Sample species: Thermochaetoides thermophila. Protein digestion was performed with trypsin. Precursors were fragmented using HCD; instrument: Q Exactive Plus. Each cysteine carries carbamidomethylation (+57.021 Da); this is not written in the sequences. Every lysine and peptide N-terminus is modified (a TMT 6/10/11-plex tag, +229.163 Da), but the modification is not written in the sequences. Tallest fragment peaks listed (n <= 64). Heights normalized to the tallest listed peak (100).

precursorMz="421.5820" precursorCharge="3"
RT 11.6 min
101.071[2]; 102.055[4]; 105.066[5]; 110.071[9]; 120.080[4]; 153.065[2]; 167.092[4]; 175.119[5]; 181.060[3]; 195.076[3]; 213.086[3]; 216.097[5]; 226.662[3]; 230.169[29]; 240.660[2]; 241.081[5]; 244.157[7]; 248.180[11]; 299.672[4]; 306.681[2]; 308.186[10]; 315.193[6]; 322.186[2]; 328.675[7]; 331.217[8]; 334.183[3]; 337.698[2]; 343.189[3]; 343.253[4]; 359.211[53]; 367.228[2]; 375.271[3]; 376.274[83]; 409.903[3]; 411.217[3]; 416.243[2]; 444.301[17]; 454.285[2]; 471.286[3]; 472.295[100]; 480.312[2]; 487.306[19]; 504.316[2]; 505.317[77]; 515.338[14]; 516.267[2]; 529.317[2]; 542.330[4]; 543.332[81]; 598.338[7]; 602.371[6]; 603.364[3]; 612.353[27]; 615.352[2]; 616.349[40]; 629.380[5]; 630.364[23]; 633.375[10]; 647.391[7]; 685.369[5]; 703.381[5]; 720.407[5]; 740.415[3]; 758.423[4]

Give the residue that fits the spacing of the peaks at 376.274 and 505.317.
The gap amounts to 129.043; the matching residue is glutamate (E) at residue mass 129.043.

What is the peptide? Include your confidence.
- ELASQEK, confident, 99%

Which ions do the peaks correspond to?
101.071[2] [immonium Q]; 102.055[4] [immonium E]; 105.066[5] [?]; 110.071[9] [?]; 120.080[4] [?]; 153.065[2] [?]; 167.092[4] [?]; 175.119[5] [?]; 181.060[3] [?]; 195.076[3] [?]; 213.086[3] [?]; 216.097[5] [internal-SQ]; 226.662[3] [?]; 230.169[29] [intact tag]; 240.660[2] [?]; 241.081[5] [?]; 244.157[7] [y(2)-H2O²⁺]; 248.180[11] [?]; 299.672[4] [?]; 306.681[2] [?]; 308.186[10] [y(3)-H2O²⁺]; 315.193[6] [?]; 322.186[2] [?]; 328.675[7] [?]; 331.217[8] [a(1)]; 334.183[3] [?]; 337.698[2] [?]; 343.189[3] [?]; 343.253[4] [?]; 359.211[53] [b(1)]; 367.228[2] [?]; 375.271[3] [?]; 376.274[83] [y(1)]; 409.903[3] [?]; 411.217[3] [?]; 416.243[2] [?]; 444.301[17] [a(2)]; 454.285[2] [b(2)-H2O]; 471.286[3] [?]; 472.295[100] [b(2)]; 480.312[2] [?]; 487.306[19] [y(2)-H2O]; 504.316[2] [?]; 505.317[77] [y(2)]; 515.338[14] [a(3)]; 516.267[2] [?]; 529.317[2] [?]; 542.330[4] [?]; 543.332[81] [b(3)]; 598.338[7] [?]; 602.371[6] [a(4)]; 603.364[3] [?]; 612.353[27] [b(4)-H2O]; 615.352[2] [?]; 616.349[40] [y(3)-NH3]; 629.380[5] [?]; 630.364[23] [b(4)]; 633.375[10] [y(3)]; 647.391[7] [?]; 685.369[5] [?]; 703.381[5] [y(4)-NH3]; 720.407[5] [y(4)]; 740.415[3] [b(5)-H2O]; 758.423[4] [b(5)]